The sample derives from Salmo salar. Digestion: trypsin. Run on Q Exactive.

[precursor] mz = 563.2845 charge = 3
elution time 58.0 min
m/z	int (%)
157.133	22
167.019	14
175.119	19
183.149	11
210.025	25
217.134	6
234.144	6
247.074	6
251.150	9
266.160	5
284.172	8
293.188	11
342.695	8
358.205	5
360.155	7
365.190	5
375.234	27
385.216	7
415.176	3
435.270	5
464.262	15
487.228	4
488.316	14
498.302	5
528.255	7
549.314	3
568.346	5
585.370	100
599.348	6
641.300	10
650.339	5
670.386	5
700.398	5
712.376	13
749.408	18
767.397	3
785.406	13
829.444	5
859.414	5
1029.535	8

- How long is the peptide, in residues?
  14 residues.

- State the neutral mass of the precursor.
  The neutral mass is 1686.832 Da, from (m/z − 1.00728) × 3.

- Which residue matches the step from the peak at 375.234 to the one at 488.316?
  The gap comes to 113.082. The residue that fits is leucine or isoleucine (L/I), residue mass 113.084.

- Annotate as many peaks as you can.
  585.370 = y5; 375.234 = y3; 157.133 = a2; 175.119 = y1; 488.316 = y4; 712.376 = b6; 293.188 = y5++; 251.150 = internal LH; 528.255 = internal LHNY; 859.414 = b7; 435.270 = b4; 358.205 = y3-NH3; 568.346 = y5-NH3; 700.398 = y6; 365.190 = internal LHN; 829.444 = y7; 549.314 = b5

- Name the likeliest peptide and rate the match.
  #1 AILHNYM[Oxidation]EDPITVR - 99%

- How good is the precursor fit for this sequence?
  m/z (calc) = 563.2873; error = -4.9 ppm.